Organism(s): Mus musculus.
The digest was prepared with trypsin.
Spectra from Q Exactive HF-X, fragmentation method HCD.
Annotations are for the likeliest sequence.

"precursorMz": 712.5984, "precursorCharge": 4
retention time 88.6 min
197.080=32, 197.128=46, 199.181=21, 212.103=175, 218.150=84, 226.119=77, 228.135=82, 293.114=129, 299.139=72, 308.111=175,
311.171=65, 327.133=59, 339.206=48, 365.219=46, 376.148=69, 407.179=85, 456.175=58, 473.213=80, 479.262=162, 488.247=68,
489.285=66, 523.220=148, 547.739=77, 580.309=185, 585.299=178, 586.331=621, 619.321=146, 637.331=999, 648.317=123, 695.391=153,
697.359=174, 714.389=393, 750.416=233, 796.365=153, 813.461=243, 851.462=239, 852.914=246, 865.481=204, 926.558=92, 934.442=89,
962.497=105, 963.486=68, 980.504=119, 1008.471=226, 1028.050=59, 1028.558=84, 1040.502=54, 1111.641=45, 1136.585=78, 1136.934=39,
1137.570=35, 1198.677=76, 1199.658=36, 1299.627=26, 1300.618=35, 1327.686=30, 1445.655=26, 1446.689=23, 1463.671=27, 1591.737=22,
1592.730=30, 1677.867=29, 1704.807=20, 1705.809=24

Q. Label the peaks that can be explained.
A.
* 637.331 = y7
* 852.914 = b13(2+)
* 851.462 = y9
* 750.416 = y8
* 1008.471 = b8
* 580.309 = y6
* 479.262 = y5
* 796.365 = b12(2+)
* 619.321 = y7-H2O
* 293.114 = int. YE
* 980.504 = y10
* 962.497 = y10-H2O
* 934.442 = b14(2+)
* 218.150 = y2
* 963.486 = y10-NH3
* 327.133 = b5(2+)
* 456.175 = int. YYE
* 365.219 = y3
* 1592.730 = b12 M+1
* 1445.655 = b11-NH3
* 1299.627 = b10
* 1705.809 = b13 M+1
* 1591.737 = b12
* 1704.807 = b13

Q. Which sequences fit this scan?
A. {"MKDYDELLKYYELYETIGTGGFAK": "confident"}